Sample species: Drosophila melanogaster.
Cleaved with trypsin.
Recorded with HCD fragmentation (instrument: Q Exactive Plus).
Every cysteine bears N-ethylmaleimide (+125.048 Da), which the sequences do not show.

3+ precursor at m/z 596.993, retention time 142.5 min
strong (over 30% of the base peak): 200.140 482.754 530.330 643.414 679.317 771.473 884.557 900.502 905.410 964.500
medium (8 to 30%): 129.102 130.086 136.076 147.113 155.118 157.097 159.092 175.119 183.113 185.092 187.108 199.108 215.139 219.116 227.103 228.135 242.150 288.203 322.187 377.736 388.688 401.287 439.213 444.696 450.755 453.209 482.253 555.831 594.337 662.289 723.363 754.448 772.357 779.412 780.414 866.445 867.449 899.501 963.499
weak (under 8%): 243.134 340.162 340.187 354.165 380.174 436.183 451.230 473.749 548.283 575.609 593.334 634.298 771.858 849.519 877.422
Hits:
- LAHENNPELQLELLR	confident
Modifications: none; Molecular formula: C78H129N23O25; Theoretical neutral mass: 1787.9530 Da; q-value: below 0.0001
Annotation: [(175.12, "y(1)+"), (288.20, "y(2)+"), (401.29, "y(3)+"), (530.33, "y(4)+"), (643.41, "y(5)+"), (771.47, "y(6)+"), (884.56, "y(7)+"), (555.83, "y(9)++"), (322.19, "b(3)+"), (451.23, "b(4)+"), (679.32, "b(6)+"), (340.16, "b(6)++"), (388.69, "b(7)++"), (905.41, "b(8)+"), (453.21, "b(8)++"), (754.45, "y(6)-NH3+"), (662.29, "b(6)-NH3+"), (380.17, "b(7)-NH3++"), (444.70, "b(8)-NH3++"), (877.42, "a(8)+"), (340.19, "internal PEL")]